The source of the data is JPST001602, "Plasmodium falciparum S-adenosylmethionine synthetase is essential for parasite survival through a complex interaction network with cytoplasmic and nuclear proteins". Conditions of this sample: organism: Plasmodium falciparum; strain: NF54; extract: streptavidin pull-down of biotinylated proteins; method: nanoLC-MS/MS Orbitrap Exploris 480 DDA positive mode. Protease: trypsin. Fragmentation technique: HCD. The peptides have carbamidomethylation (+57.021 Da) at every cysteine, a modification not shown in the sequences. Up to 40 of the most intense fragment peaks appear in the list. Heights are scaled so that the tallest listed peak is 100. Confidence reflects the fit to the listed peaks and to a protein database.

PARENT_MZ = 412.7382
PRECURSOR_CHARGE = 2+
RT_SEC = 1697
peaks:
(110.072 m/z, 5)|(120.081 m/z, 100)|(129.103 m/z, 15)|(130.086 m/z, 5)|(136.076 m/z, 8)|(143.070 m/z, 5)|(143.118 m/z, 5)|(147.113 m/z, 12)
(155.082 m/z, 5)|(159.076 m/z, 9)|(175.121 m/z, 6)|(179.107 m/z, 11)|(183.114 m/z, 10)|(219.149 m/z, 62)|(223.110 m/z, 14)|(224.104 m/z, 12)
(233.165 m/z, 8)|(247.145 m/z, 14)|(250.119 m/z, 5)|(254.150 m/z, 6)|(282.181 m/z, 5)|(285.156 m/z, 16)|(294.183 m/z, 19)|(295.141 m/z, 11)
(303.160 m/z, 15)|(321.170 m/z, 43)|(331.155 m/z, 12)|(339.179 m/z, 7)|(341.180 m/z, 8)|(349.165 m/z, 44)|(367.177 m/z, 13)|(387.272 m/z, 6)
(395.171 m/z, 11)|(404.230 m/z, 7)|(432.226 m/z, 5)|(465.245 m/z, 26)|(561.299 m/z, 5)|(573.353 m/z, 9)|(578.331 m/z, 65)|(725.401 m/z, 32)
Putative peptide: VFLGNFK
Estimated confidence: confident
Mods: none
Monoisotopic mass: 823.4592 Da
Precursor mass error: +3.2 ppm
Bonds covered: 5 of 6
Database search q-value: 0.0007
Observed mass: 823.462 Da
Residues whose order the peaks leave open: G4-N5
Fragment ions: 147.113 y1, 294.183 y2, 465.245 y4, 578.331 y5, 725.401 y6, 247.145 b2, 129.103 y1-H2O, 130.086 y1-NH3, 219.149 a2, 285.156 LGN internal, 432.226 FLGN internal, 120.081 Imm-F